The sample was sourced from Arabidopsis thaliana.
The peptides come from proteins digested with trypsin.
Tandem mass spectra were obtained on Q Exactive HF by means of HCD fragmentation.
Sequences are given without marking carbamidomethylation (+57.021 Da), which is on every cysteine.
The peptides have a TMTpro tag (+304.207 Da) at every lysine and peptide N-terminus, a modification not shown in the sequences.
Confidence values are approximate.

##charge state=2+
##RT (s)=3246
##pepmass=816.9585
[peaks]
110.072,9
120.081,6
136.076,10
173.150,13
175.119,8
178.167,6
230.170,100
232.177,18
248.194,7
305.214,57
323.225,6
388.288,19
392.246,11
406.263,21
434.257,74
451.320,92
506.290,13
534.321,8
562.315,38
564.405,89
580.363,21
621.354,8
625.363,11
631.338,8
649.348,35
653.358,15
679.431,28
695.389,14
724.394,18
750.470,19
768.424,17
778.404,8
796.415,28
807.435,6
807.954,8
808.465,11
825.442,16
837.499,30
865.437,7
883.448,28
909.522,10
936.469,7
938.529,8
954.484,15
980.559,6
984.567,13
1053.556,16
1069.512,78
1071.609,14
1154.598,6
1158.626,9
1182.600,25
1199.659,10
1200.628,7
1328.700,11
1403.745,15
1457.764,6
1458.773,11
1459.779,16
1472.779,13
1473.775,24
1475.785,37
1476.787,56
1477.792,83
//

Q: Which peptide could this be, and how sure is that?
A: EQSFSADLK
Match probability: 99%

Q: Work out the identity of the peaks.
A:
- 451.320: y1
- 564.405: y2
- 679.431: y3
- 750.470: y4
- 837.499: y5
- 984.567: y6
- 1071.609: y7
- 1199.659: y8
- 434.257: b1
- 562.315: b2
- 649.348: b3
- 796.415: b4
- 883.448: b5
- 954.484: b6
- 1069.512: b7
- 1182.600: b8
- 631.338: b3-H2O
- 778.404: b4-H2O
- 865.437: b5-H2O
- 936.469: b6-H2O
- 406.263: a1
- 534.321: a2
- 621.354: a3
- 768.424: a4
- 1154.598: a8
- 807.954: precursor-H2O(2+)
- 120.081: imm F
- 305.214: whole tag

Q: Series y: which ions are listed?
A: y1, y2, y3, y4, y5, y6, y7 and y8.